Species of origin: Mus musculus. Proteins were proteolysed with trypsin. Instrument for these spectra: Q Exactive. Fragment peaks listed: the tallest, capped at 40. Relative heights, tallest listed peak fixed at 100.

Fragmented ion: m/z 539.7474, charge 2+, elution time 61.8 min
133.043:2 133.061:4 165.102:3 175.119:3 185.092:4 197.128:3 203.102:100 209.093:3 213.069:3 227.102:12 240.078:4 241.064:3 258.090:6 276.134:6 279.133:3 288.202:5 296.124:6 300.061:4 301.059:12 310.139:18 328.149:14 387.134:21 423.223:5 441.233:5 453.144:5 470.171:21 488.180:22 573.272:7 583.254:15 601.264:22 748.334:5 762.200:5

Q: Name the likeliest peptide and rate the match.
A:
1. C[+57.0215]PETLFQPS 0.99

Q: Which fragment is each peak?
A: {"y2": 203.102, "b2": 258.090, "b3": 387.134, "b4": 488.180, "b5": 601.264, "b6": 748.334, "y2-H2O": 185.092, "b2-H2O": 240.078, "b4-H2O": 470.171, "b5-H2O": 583.254, "a1": 133.043, "a5": 573.272, "internal PE-H2O": 209.093, "internal PE": 227.102, "internal FQ": 276.134, "internal PET-H2O": 310.139, "internal PET": 328.149, "internal PETL": 441.233}